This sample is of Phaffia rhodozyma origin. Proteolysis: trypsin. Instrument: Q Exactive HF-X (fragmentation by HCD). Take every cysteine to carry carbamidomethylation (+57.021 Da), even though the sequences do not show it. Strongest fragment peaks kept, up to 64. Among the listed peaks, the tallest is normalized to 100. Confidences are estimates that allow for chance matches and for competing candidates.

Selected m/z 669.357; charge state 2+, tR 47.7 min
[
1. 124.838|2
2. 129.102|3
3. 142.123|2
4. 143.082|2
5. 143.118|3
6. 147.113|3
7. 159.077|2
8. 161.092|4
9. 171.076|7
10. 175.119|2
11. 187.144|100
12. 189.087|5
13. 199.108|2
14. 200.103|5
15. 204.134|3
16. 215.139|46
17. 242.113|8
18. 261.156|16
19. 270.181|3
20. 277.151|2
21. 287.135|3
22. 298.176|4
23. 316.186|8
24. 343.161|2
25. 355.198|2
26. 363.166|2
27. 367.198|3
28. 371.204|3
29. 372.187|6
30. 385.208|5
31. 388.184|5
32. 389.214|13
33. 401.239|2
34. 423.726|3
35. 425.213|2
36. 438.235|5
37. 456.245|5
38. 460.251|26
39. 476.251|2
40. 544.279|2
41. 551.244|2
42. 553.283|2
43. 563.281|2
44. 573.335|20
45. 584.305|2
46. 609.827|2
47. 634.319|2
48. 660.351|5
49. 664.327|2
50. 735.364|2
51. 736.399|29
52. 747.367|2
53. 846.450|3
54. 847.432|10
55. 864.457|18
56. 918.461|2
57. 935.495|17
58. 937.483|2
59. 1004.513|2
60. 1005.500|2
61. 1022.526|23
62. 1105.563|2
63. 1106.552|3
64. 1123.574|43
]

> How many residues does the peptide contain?
A total of 13 residues.

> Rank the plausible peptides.
TLTSAQYLAQGGK (99%)

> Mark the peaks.
147.11 (y1+), 204.13 (y2+), 261.16 (y3+), 389.21 (y4+), 460.25 (y5+), 573.34 (y6+), 736.40 (y7+), 864.46 (y8+), 935.50 (y9+), 1022.53 (y10+), 1123.57 (y11+), 215.14 (b2+), 316.19 (b3+), 129.10 (y1-H2O+), 371.20 (y4-H2O+), 372.19 (y4-NH3+), 847.43 (y8-NH3+), 918.46 (y9-NH3+), 1004.51 (y10-H2O+), 1005.50 (y10-NH3+), 1105.56 (y11-H2O+), 1106.55 (y11-NH3+), 553.28 (y11-H2O++), 609.83 (y12-H2O++), 298.18 (b3-H2O+), 385.21 (b4-H2O+), 456.25 (b5-H2O+), 584.31 (b6-H2O+), 747.37 (b7-H2O+), 187.14 (a2+), 660.35 (precursor-H2O++), 159.08 (internal SA), 161.09 (internal TS-CO), 171.08 (internal TS-H2O), 189.09 (internal TS), 200.10 (internal AQ), 287.14 (internal SAQ), 363.17 (internal AQY), 388.18 (internal TSAQ), 476.25 (internal AQYL)

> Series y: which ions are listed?
y1, y2, y3, y4, y5, y6, y7, y8, y9, y10 and y11.

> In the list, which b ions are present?
b2 and b3.

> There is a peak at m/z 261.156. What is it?
The ion y3+ accounts for m/z 261.156: the last 3 residues (GGK), charge 1+.